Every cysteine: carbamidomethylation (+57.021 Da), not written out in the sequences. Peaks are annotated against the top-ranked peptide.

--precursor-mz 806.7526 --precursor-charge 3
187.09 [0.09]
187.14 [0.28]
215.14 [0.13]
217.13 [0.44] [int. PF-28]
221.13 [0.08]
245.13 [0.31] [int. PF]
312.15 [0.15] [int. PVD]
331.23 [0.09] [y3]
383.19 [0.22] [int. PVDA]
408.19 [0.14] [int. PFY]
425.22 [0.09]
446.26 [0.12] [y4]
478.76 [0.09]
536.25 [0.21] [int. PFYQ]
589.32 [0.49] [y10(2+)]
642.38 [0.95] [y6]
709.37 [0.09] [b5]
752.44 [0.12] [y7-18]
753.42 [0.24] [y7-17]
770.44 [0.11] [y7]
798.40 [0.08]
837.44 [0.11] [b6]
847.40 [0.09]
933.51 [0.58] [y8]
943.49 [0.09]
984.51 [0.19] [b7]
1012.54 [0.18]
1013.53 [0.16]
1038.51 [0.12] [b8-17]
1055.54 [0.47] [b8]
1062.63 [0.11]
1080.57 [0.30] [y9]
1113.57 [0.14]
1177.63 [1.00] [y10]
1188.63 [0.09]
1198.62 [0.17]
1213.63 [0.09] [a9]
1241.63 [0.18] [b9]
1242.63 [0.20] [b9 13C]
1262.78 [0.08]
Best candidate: (carb)-TLWKHQFAWPFYQPVDAIK
Confidence: 0.95
Competing matches: nothing close
Modifications: carbamylation on the N-terminus; Elemental formula: C119H164N28O27; Theoretical neutral mass: 2417.2321 Da; Intensity explained: 78%; Source protein: Bromodomain-containing protein 3 (BRD3, Q15059); Residues: 49-67; Taxon: Homo sapiens; Neutral mass: 2417.236 Da; Order taken from the database: T1-H5, P14-V15, A17-K19

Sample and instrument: This sample is of Homo sapiens origin. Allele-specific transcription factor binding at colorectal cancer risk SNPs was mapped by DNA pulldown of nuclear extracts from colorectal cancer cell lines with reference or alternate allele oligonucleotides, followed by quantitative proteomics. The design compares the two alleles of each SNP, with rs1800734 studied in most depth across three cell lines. Conditions of this sample: strain: LoVo. Enzyme used for proteolysis: trypsin. The fragmentation method was HCD.